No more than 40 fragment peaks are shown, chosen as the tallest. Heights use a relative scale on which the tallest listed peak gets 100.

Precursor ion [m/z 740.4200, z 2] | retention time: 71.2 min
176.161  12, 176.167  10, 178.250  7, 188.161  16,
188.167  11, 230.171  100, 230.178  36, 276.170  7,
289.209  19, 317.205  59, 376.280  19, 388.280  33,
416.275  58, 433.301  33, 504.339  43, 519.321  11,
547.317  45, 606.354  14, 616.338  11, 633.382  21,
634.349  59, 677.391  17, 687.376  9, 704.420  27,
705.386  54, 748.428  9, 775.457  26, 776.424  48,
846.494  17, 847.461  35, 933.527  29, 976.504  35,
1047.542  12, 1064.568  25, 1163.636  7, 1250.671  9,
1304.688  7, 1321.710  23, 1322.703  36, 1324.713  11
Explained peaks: 230.171 (cleaved tag), 317.205 (b1), 634.349 (b4), 416.275 (b2), 705.386 (b5), 776.424 (b6), 547.317 (b3), 504.339 (y3), 847.461 (b7), 976.504 (b8), 433.301 (y2), 388.280 (a2), 933.527 (y8), 704.420 (y5), 775.457 (y6), 1064.568 (y9), 633.382 (y4), 376.280 (y1), 289.209 (a1), 677.391 (a5), 846.494 (y7), 606.354 (a4), 1047.542 (b9), 519.321 (a3), 616.338 (b4-H2O), 687.376 (b5-H2O), 748.428 (a6), 1163.636 (y10)
Proposed sequence: [+229.1629]-SVMSAAAEAGK[+229.1629]
Probability: 99%
Modifications: a TMT 6/10/11-plex tag on the N-terminus and a TMT 6/10/11-plex tag on K11
Molecular formula: C57[13C]8H112N14[15N]2O20S
Precursor mass error: +5.8 ppm
Bond coverage: 10 of 10
Observed mass: 1478.825 Da
Residues whose order the peaks leave open: none

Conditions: Sampled organism(s): Desulfitobacterium hafniense DCB-2. Cell pellets sonicated, SDS-solubilised, FASP digestion with Lys-C/trypsin, TMT10plex labelling, pooled, OFF-Gel fractionation into 12 fractions; nano RP C18 LC on Orbitrap Fusion Lumos, top-speed DDA with HCD. The sample: strain: DCB-2; material: cells; extract: OFF-Gel peptide fraction; fraction: 07. The digestion used trypsin. Tandem mass spectra were obtained on Orbitrap Fusion Lumos by means of HCD fragmentation.